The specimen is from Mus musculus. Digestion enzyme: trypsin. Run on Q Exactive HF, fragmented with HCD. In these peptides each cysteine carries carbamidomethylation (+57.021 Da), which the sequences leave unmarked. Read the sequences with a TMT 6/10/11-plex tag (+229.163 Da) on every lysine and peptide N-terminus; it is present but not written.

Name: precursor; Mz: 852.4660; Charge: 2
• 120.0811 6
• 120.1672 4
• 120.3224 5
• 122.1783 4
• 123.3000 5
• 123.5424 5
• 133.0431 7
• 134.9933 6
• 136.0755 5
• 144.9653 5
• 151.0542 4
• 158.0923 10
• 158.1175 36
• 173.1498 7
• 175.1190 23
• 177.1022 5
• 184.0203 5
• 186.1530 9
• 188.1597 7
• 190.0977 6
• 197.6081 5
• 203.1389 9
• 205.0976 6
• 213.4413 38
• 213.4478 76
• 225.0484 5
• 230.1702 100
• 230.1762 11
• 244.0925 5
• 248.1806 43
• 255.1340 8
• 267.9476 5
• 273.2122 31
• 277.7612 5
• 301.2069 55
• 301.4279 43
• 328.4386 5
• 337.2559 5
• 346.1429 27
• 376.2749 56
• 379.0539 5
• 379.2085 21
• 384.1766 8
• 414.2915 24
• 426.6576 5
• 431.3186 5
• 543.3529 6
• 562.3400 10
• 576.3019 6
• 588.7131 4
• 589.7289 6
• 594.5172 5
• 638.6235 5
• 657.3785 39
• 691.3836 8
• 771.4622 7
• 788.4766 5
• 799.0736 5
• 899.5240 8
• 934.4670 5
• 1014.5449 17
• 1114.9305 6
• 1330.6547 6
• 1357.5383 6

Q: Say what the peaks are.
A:
y1 376.27
y3 562.34
y4 691.38
y6 934.47
b1 301.21
b2 414.29
b4 657.38
a1 273.21
tag ion 230.17

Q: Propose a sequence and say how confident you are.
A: ALQDLQDEADK
How sure: almost certain
Also possible: none in contention

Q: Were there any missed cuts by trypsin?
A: Count: 0.

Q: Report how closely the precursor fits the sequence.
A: Error +1.8 ppm vs. calculated m/z 852.4644.

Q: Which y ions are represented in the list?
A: y1, y3, y4 and y6.

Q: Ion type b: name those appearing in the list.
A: b1, b2 and b4.